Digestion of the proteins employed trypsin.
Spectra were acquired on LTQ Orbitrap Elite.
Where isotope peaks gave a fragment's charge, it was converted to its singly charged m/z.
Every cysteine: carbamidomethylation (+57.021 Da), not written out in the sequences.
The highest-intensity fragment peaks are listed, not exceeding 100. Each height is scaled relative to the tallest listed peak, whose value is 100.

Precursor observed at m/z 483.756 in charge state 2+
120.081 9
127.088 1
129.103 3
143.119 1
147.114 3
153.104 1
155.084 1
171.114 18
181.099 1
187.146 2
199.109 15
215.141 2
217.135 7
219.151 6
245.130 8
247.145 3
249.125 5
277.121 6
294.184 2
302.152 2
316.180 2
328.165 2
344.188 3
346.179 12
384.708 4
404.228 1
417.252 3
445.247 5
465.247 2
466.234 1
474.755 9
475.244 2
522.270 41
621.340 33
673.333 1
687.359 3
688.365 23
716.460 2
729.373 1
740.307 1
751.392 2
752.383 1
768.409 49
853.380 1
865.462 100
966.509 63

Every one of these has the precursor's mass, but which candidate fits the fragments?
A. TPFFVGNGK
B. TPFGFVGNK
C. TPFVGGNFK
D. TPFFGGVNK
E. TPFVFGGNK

TPFVGGNFK, candidate C. Matched b and y ion counts: 7 for A, 8 for B, 12 for C, 8 for D and 9 for E.

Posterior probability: 0.99
Interpreted peaks:
147.11: y1
294.18: y2
465.25: y4
522.27: y5
621.34: y6
768.41: y7
384.71: y7++
865.46: y8
199.11: b2
346.18: b3
445.25: b4
673.33: b7
129.10: y1-H2O
181.10: b2-H2O
328.17: b3-H2O
171.11: a2
417.25: a4
474.76: precursor-H2O++
475.24: precursor-NH3++
966.51: precursor
217.14: internal-PF-CO
219.15: internal-FV-CO
245.13: internal-PF
247.15: internal-FV
120.08: immonium F